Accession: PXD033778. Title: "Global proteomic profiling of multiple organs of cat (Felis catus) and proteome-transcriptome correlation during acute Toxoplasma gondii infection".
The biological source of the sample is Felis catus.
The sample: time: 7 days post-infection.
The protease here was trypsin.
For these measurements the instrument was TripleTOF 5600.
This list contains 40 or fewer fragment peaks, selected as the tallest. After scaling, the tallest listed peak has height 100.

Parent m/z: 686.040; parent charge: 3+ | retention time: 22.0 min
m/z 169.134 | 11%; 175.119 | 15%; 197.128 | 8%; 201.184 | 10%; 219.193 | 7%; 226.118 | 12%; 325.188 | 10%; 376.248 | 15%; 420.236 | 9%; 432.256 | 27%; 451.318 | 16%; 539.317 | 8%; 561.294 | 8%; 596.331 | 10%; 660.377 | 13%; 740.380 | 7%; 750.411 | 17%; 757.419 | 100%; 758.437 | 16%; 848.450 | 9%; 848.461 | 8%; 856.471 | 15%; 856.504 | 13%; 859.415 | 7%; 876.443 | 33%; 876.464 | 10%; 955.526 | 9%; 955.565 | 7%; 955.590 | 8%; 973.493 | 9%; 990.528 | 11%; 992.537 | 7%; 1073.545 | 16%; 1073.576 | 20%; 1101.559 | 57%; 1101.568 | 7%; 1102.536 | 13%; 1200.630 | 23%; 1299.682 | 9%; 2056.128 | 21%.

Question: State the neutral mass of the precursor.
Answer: 2055.098 Da, where the mass equals 3 times (m/z − 1.00728).

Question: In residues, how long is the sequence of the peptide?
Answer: It contains 16 residues.

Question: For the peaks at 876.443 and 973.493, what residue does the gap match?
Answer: Taking the difference yields 97.050, in agreement with proline (P), residue mass 97.053.

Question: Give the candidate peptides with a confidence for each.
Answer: [iTRAQ8plex]-DRDGQPQVVPVEGSLR (prob. 99%)

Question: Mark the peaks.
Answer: 175.119 y1, 432.256 y4, 561.294 y5, 660.377 y6, 757.419 y7, 856.504 y8, 955.565 y9, 420.236 b1, 876.443 b5, 973.493 b6, 1101.559 b7, 1200.630 b8, 1299.682 b9, 740.380 y7-NH3, 859.415 b5-NH3, 848.450 a5, 169.134 internal VP-CO, 197.128 internal VP, 226.118 internal QP, 325.188 internal PQV

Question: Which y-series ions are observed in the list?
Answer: y1, y4, y5, y6, y7, y8 and y9.